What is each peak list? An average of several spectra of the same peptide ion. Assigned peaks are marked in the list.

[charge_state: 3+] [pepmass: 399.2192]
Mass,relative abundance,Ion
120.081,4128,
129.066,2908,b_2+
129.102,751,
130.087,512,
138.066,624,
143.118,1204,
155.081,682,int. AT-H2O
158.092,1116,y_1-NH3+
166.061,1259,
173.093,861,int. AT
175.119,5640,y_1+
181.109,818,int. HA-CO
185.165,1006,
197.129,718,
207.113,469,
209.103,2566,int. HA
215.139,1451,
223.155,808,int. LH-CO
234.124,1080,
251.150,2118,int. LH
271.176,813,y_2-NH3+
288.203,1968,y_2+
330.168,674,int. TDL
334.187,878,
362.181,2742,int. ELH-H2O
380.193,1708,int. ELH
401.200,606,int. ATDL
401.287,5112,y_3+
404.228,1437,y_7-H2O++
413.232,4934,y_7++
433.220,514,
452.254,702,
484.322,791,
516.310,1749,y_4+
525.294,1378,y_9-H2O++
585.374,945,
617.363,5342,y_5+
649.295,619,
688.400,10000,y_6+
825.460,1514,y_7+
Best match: GAELHATDLIR
Estimated probability: 99%
PTMs: none
Calculated mass: 1194.6357 Da
Cleavages seen: 8 of 10

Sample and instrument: The origin of the sample is Escherichia coli. Method used for fragmentation: HCD.